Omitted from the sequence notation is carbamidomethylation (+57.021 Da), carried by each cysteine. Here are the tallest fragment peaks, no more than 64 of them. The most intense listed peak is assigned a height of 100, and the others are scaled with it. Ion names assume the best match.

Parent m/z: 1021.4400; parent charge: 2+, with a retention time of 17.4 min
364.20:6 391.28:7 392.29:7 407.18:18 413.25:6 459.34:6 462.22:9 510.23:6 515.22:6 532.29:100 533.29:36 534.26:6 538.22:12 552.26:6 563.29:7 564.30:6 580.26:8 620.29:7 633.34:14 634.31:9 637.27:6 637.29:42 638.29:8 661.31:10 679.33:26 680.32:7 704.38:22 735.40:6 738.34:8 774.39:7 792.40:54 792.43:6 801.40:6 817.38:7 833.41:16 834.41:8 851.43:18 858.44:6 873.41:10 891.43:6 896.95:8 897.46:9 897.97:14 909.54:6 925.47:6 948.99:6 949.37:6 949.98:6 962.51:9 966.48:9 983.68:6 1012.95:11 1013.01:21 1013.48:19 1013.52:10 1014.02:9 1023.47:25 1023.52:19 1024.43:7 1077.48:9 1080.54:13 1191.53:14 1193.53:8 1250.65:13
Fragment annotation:
m/z 532.29: y4
m/z 637.29: b6
m/z 533.29: y4 isotope
m/z 704.38: y6
m/z 851.43: b8
m/z 407.18: b4
m/z 833.41: y7 or b8-H2O
m/z 633.34: y5
m/z 1191.53: y10 or b11-H2O
m/z 538.22: b5
m/z 1077.48: y9
m/z 638.29: b6 isotope
m/z 738.34: b7
m/z 620.29: b6-NH3
m/z 510.23: a5
m/z 515.22: y4-NH3
Best match: MMGSMVTLNEDEATPEMR - secure
Modified residues: none | Calculated monoisotopic mass: 2040.8625 Da | Mass error: +1.5 ppm | Share of listed intensity explained: 41% | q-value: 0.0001 | Source protein: Calcium-binding protein NCS-1 (FRQ1, Q06389) | Location: 131-148 | Residues the ladder does not order: M1-S4, E10-E12, P15-R18

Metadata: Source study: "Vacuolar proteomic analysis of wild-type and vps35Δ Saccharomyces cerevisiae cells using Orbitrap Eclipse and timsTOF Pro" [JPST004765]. Material from Saccharomyces cerevisiae was analysed. The sample: strain: BY4741; material: isolated vacuoles; genotype: vps35 deletion; time: stationary phase. The protease here was trypsin. The fragment scans are low resolution (about ±0.5 m/z).